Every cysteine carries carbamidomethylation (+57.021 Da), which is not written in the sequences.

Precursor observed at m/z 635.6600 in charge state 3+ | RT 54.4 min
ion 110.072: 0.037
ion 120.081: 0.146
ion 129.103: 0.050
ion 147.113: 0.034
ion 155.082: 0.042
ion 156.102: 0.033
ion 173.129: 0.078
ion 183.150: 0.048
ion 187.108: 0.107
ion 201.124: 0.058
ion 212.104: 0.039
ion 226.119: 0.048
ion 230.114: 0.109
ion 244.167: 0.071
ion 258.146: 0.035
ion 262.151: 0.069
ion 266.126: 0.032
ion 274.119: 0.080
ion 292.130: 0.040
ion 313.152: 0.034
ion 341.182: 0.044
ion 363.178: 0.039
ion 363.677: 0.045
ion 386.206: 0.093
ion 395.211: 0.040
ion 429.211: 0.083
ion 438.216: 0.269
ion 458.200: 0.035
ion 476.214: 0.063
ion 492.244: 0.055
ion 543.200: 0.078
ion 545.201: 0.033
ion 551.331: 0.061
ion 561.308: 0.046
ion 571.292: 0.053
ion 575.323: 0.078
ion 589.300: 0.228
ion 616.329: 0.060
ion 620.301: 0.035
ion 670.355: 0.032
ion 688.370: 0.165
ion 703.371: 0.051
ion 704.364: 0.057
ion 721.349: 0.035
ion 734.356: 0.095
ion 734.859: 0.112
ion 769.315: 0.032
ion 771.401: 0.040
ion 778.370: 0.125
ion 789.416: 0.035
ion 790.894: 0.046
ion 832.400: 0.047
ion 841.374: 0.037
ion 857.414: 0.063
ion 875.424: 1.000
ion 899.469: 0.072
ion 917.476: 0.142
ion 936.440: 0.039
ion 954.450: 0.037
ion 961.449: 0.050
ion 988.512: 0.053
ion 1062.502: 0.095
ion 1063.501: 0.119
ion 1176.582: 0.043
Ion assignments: y2 (262.15) | y4 (492.24) | y5 (620.30) | y6 (721.35) | y7 (778.37) | y8 (875.42) | y8²⁺ (438.22) | y9 (988.51) | b2 (155.08) | b3 (226.12) | b4 (313.15) | b5 (476.21) | b6 (589.30) | b7 (688.37) | b8 (789.42) | b9 (917.48) | y8-H2O (857.41) | y8-H2O²⁺ (429.21) | b5-H2O (458.20) | b6-H2O (571.29) | b7-H2O (670.36) | b8-H2O (771.40) | b9-H2O (899.47) | a6 (561.31) | VT-CO internal (173.13) | VT internal (201.12) | TQ-H2O internal (212.10) | TQ internal (230.11)
Leading candidate: PGASYLVTQIPGTQTESR
Match probability: 90%
Runners-up: none
Molecular formula: C82H133N23O29
Precursor mass error: -3.0 ppm
Intensity explained: 59%
Backbone bonds with an ion: 14 of 17
Precursor neutral mass: 1903.958 Da
Order not fixed by the main ion series: P1-G2, T15-E16, S17-R18

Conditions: The sample is from Homo sapiens. Fragmentation was carried out by HCD.